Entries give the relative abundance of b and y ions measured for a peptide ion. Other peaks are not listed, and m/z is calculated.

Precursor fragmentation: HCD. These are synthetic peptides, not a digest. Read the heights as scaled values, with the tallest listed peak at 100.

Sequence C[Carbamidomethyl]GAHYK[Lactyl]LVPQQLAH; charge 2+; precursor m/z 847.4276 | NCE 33
156.077 (100) y1; 227.114 (38) y2; 340.198 (13) y3;
468.257 (7) y4; 693.368 (62) y6; 703.383 (3) y11++;
767.412 (6) y13++; 792.436 (8) y7; 905.520 (7) y8;
1105.636 (10) y9; 1268.700 (7) y10

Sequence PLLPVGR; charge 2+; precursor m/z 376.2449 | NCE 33
175.119 (21) y1; 211.144 (67) b2; 214.634 (7) y4++;
232.140 (7) y2; 271.176 (5) y5++; 324.228 (2) b3;
331.209 (5) y3; 428.262 (100) y4; 541.346 (60) y5;
654.430 (32) y6

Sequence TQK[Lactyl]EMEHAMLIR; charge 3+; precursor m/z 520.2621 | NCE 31
175.119 (100) y1; 230.114 (48) b2; 288.203 (16) y2;
370.715 (10) y6++; 401.287 (22) y3; 410.181 (3) b6++;
430.230 (16) b3; 435.237 (2) y7++; 500.757 (14) y8++;
514.229 (7) b8++; 532.328 (17) y4; 559.272 (2) b4;
565.278 (49) y9++; 603.365 (55) y5; 665.336 (70) y10++;
740.424 (22) y6; 869.466 (8) y7; 1000.507 (16) y8;
1129.549 (3) y9

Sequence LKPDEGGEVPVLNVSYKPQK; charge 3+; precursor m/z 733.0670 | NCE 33
147.113 (18) y1; 242.186 (31) b2; 275.171 (5) y2;
372.224 (98) y3; 375.711 (7) y6++; 413.701 (4) b8++;
425.245 (8) y7++; 463.235 (3) b9++; 482.267 (9) y8++;
500.319 (21) y4; 511.761 (14) b10++; 538.809 (15) y9++;
561.295 (5) b11++; 636.869 (22) y11++; 663.382 (19) y5;
686.403 (5) y12++; 750.414 (89) y6; 807.946 (5) y15++;
826.394 (24) b8; 849.483 (33) y7; 872.467 (7) y16++;
925.463 (74) b9; 929.981 (3) y17++; 963.526 (68) y8;
978.507 (37) y18++; 1076.610 (46) y9; 1121.584 (37) b11;
1175.678 (9) y10; 1234.668 (10) b12; 1272.731 (100) y11;
1348.711 (7) b13; 1371.799 (11) y12

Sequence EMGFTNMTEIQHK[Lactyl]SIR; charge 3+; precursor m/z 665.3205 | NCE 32
175.119 (81) y1; 261.090 (14) b2; 288.203 (52) y2;
318.112 (4) b3; 375.235 (53) y3; 477.280 (4) y7++;
541.801 (4) y8++; 575.351 (22) y4; 592.325 (56) y9++;
657.845 (47) y10++; 712.410 (53) y5; 714.867 (29) y11++;
765.391 (100) y12++; 810.363 (5) b13++; 840.469 (31) y6;
867.436 (62) y14++; 912.359 (5) b8; 953.553 (12) y7;
1082.595 (20) y8; 1183.643 (10) y9; 1314.683 (6) y10

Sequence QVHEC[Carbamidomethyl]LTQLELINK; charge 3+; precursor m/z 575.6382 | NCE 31
131.081 (2) y2++; 147.113 (36) y1; 228.134 (100) b2;
244.166 (4) y4++; 261.156 (30) y2; 327.637 (3) b5++;
365.193 (7) b3; 374.240 (16) y3; 384.179 (13) b6++;
434.703 (3) b7++; 494.236 (6) b4; 498.732 (1) b8++;
616.366 (26) y5; 619.795 (1) b10++; 654.266 (22) b5;
676.337 (6) b11++; 729.451 (31) y6; 767.350 (17) b6;
857.509 (13) y7; 868.398 (5) b7; 958.557 (1) y8;
996.457 (2) b8; 1231.672 (1) y10; 1238.583 (5) b10;
1351.667 (2) b11

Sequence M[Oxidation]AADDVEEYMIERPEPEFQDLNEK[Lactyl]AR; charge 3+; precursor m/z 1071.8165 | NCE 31
175.119 (34) y1; 219.080 (98) b2; 246.156 (4) y2;
288.161 (1) y4++; 290.117 (48) b3; 345.182 (2) y5++;
405.144 (23) b4; 446.272 (6) y3; 520.171 (20) b5;
619.239 (13) b6; 689.358 (8) y5; 709.849 (25) y11++;
748.282 (8) b7; 785.332 (5) b13++; 802.442 (24) y6;
822.897 (4) y13++; 877.324 (3) b8; 900.947 (14) y14++;
965.469 (28) y15++; 1022.011 (29) y16++; 1045.527 (12) y8;
1087.531 (45) y17++; 1148.990 (4) b19++; 1169.063 (34) y18++;
1171.428 (1) b10; 1233.584 (28) y19++; 1298.105 (100) y20++;
1320.068 (5) b22++; 1321.638 (4) y10; 1347.639 (32) y21++;
1384.589 (22) b23++; 1405.153 (18) y22++; 1418.691 (3) y11;
1462.666 (35) y23++; 1498.185 (34) y24++; 1644.786 (5) y13;
1929.930 (3) y15

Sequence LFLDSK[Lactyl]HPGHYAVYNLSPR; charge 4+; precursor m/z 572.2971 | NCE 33
175.119 (30) y1; 261.160 (48) b2; 272.172 (22) y2;
359.204 (50) y3; 426.219 (5) y11+++; 472.288 (46) y4;
586.331 (74) y5; 602.809 (16) b10++; 610.315 (8) y10++;
638.315 (6) y16+++; 638.825 (3) y11++; 676.010 (13) y17+++;
684.341 (11) b11++; 687.352 (26) y12++; 719.859 (18) b12++;
749.394 (100) y6; 755.881 (12) y13++; 769.394 (13) b13++;
848.462 (48) y7; 855.939 (6) y14++; 899.455 (21) y15++;
913.478 (5) b7; 919.500 (43) y8; 956.969 (42) y16++;
1013.511 (6) y17++; 1082.563 (19) y9; 1204.611 (4) b10;
1276.643 (5) y11; 1373.696 (24) y12